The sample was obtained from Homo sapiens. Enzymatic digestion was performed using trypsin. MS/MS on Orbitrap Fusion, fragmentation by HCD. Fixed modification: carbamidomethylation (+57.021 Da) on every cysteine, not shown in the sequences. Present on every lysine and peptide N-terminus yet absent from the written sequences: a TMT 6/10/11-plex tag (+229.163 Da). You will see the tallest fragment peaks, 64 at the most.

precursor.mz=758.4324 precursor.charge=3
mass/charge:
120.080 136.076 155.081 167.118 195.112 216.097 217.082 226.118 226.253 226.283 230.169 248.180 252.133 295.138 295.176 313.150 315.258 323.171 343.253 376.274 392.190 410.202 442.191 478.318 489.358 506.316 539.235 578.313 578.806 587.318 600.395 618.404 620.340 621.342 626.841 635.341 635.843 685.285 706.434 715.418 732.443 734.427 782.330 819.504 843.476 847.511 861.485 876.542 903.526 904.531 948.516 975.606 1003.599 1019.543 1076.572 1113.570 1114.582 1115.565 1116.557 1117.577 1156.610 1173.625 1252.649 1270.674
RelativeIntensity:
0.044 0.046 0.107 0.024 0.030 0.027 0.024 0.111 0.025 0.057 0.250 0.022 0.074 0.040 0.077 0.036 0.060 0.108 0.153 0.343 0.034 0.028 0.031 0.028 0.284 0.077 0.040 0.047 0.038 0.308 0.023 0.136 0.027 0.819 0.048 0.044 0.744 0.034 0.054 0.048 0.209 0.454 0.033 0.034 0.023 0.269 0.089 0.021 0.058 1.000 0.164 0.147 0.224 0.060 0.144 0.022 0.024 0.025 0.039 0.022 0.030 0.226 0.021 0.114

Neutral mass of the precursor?
2272.275 Da, where the mass equals 3 times (m/z − 1.00728).

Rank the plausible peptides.
LYDILGVPPGASENELK
Certainty: 0.99

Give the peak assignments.
136.076 Imm-Y, 155.081 PG internal, 167.118 PP-CO internal, 195.112 PP internal, 216.097 GAS internal, 217.082 SE internal, 226.118 PGA internal, 230.169 whole tag, 252.133 PPG internal, 313.150 PGAS internal, 315.258 a1, 323.171 PPGA internal, 343.253 b1, 376.274 y1, 410.202 PPGAS internal, 442.191 PGASE internal, 478.318 a2, 489.358 y2, 506.316 b2, 578.313 y9-H2O++, 578.806 y9-NH3++, 587.318 y9++, 600.395 y3-H2O, 618.404 y3, 621.342 b3, 626.841 y10-H2O++, 635.843 y10++, 706.434 a4, 715.418 y4-NH3, 732.443 y4, 734.427 b4, 843.476 y5-H2O, 847.511 b5, 861.485 y5, 876.542 a6, 904.531 b6, 948.516 y6, 975.606 a7, 1003.599 b7, 1076.572 y8, 1156.610 y9-NH3, 1173.625 y9, 1270.674 y10

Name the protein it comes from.
DnaJ homolog subfamily A member 2 (DNAJA2, O60884), residues 9 to 25.

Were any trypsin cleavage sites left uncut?
No.